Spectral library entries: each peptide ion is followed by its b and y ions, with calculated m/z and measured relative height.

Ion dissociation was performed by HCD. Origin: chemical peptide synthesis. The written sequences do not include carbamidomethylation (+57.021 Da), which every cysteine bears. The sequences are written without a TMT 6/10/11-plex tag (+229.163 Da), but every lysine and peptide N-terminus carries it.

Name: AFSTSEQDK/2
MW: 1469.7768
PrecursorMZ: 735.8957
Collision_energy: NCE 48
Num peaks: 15
301.207 100 b1
376.276 72 y1
448.276 41 b2
491.303 15 y2
535.308 28 b3
619.361 11 y3
636.355 14 b4
723.387 10 b5
748.404 4 y4
835.436 4 y5
852.430 6 b6
980.489 2 b7
1023.516 2 y7
1095.516 3 b8
1170.584 1 y8

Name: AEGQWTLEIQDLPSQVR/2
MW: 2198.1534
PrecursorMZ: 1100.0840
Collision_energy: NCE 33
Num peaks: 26
175.119 18 y1
274.187 3 y2
301.207 18 b1
402.246 9 y3
430.250 29 b2
487.271 9 b3
489.278 2 y4
586.331 27 y5
615.330 35 b4
699.415 100 y6
801.409 18 b5
814.442 7 y7
885.463 2 y15^2
902.457 19 b6
942.500 11 y8
1015.541 11 b7
1055.584 14 y9
1144.584 26 b8
1184.627 12 y10
1257.668 8 b9
1297.711 7 y11
1385.726 2 b10
1398.759 11 y12
1500.753 21 b11
1584.838 3 y13
1613.837 6 b12

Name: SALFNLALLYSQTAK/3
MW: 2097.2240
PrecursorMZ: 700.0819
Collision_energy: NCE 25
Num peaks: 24
338.713 7 y4^2
376.276 54 y1
382.229 9 y5^2
447.313 96 y2
463.761 9 y6^2
501.323 4 b3
520.303 4 y7^2
548.361 83 y3
576.845 2 y8^2
648.392 4 b4
668.906 11 y10^2
676.419 43 y4
762.435 30 b5
763.451 100 y5
875.519 13 b6
926.514 74 y6
946.556 65 b7
1039.599 17 y7
1059.640 61 b8
1152.683 7 y8
1172.724 41 b9
1335.787 13 b10
1336.804 7 y10
1422.819 7 b11

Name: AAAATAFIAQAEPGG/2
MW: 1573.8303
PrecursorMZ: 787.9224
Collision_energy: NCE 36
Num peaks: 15
133.061 9 y2
230.114 100 y3
301.207 7 b1
359.156 1 y4
372.244 8 b2
443.282 12 b3
514.319 16 b4
615.366 24 b5
686.403 71 b6
833.472 84 b7
946.556 27 b8
1017.593 18 b9
1145.652 8 b10
1216.689 5 b11
1345.731 6 b12

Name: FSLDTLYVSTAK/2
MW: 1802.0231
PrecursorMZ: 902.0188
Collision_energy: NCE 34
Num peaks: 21
376.276 57 y1
377.239 44 b1
447.313 31 y2
464.271 38 b2
548.361 30 y3
577.355 22 b3
635.393 73 y4
692.382 100 b4
734.461 40 y5
793.429 38 b5
897.524 45 y6
906.513 46 b6
1010.608 13 y7
1069.577 37 b7
1111.656 35 y8
1168.645 24 b8
1226.683 15 y9
1255.677 6 b9
1339.767 7 y10
1356.725 2 b10
1426.799 11 y11

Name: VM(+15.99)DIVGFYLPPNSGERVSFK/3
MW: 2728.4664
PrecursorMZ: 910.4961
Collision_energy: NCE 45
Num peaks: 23
329.239 100 b1
376.276 79 y1
433.276 6 y5^2
476.274 6 b2
523.344 30 y2
526.309 18 y7^2
591.301 70 b3
610.376 55 y3
675.372 21 y10^2
704.385 24 b4
709.445 30 y4
723.899 48 y11^2
780.441 9 y12^2
803.453 15 b5
860.475 39 b6
865.546 18 y5
1007.543 18 b7
1051.610 9 y7
1138.642 6 y8
1252.685 9 y9
1349.737 30 y10
1446.790 82 y11
1559.874 6 y12

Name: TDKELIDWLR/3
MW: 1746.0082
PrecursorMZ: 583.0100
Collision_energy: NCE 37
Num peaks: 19
175.119 30 y1
288.203 2 y2
331.218 2 b1
402.255 3 b3^2
446.245 12 b2
466.776 14 b4^2
474.282 49 y3
523.318 15 b5^2
579.860 9 b6^2
589.309 3 y4
637.374 100 b7^2
651.393 15 y8^2
702.393 3 y5
708.906 4 y9^2
730.414 11 b8^2
786.956 8 b9^2
815.477 4 y6
944.520 2 y7
1273.740 1 b7

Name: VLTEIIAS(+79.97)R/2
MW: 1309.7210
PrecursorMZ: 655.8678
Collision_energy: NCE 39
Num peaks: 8
175.119 22 y1
329.239 59 b1
442.323 28 b2
543.370 18 b3
672.413 100 b4
785.497 69 b5
898.581 25 b6
969.618 8 b7